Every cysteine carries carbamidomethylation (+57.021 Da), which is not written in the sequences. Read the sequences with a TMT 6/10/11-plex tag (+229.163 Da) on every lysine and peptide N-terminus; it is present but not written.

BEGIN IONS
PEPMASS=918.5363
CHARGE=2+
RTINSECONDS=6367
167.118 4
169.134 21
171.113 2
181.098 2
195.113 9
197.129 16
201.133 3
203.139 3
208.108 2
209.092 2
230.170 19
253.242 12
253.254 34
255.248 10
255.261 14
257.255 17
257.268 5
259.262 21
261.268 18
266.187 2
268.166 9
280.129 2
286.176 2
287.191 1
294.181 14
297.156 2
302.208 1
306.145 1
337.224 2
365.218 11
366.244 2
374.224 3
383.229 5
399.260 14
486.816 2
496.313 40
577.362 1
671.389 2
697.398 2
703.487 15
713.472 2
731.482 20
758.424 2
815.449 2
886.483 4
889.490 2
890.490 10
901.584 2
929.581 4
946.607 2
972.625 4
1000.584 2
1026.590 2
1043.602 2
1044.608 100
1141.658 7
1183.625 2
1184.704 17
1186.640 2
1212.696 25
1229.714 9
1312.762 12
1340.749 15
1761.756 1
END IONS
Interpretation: GSKPTDPAQPPVAL [high]
Mods: only the fixed ones; Formula: C77[13C]8H140N18[15N]2O24; Calculated mass: 1835.0558 Da; Error: +1.2 ppm; Bond coverage: 11 of 13; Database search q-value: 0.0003; Organism: Mytilus galloprovincialis; Measured neutral mass: 1835.058 Da
Ions assigned:
167.118	internal-PP-CO
169.134	internal-PV-CO
171.113	internal-VA
195.113	internal-PP
197.129	internal-PV
203.139	y2
230.170	tag ion
268.166	internal-PVA
287.191	b1
294.181	internal-PPV
297.156	internal-PAQ
302.208	y3
365.218	internal-PPVA
374.224	b2
399.260	y4
496.313	y5
671.389	internal-KPTD
703.487	a3
713.472	b3-H2O
731.482	b3
901.584	a5
929.581	b5
1026.590	b6-H2O
1044.608	b6
1141.658	b7
1184.704	a8
1212.696	b8
1312.762	a9
1340.749	b9

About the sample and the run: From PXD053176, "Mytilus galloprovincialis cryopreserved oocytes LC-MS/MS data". The analysed material came from Mytilus galloprovincialis. Sample details: material: oocytes; multiplexed conditions: seawater control, DMSO 1.5 M, ethylene glycol 1.5 M, each cryoprotectant with flash freezing or monitored slow freezing; fraction: 4. The digest was prepared with trypsin. Tandem mass spectra were obtained on LTQ Orbitrap Elite.